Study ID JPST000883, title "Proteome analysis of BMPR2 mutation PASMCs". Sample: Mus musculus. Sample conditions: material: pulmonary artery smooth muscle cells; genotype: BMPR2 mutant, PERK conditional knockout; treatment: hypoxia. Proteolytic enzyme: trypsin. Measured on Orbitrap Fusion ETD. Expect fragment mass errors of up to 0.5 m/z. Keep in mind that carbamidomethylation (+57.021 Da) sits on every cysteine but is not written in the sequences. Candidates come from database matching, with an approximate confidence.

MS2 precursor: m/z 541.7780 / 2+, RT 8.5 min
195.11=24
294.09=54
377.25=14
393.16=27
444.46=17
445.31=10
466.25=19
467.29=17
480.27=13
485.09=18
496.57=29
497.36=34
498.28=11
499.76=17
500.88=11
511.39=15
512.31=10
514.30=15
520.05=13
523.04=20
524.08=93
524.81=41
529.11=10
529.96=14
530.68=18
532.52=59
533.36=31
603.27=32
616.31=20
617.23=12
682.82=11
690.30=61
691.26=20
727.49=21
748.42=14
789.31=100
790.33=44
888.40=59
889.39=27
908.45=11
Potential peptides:
#1 GHVVSHGSFR, high, 99%
Elemental formula: C47H71N17O13 | Calculated mass: 1081.5417 Da | Precursor error: -0.3 ppm | Backbone bonds with an ion: 6 of 9 | Protein: Cell migration-inducing and hyaluronan-binding protein (Cemip, Q8BI06) | Order not fixed by the main ion series: G1-H2, G7-F9
Interpreted peaks:
195.11=24 b2
294.09=54 b3
377.25=14 n/a
393.16=27 b4
444.46=17 n/a
445.31=10 n/a
466.25=19 y4
467.29=17 n/a
480.27=13 b5
485.09=18 n/a
496.57=29 n/a
497.36=34 n/a
498.28=11 n/a
499.76=17 n/a
500.88=11 n/a
511.39=15 n/a
512.31=10 n/a
514.30=15 n/a
520.05=13 n/a
523.04=20 n/a
524.08=93 n/a
524.81=41 n/a
529.11=10 n/a
529.96=14 n/a
530.68=18 n/a
532.52=59 parent-H2O^2
533.36=31 n/a
603.27=32 y5
616.31=20 n/a
617.23=12 n/a
682.82=11 n/a
690.30=61 y6
691.26=20 y6 iso1
727.49=21 n/a
748.42=14 n/a
789.31=100 y7
790.33=44 y7 iso1
888.40=59 y8
889.39=27 y8 iso1
908.45=11 b9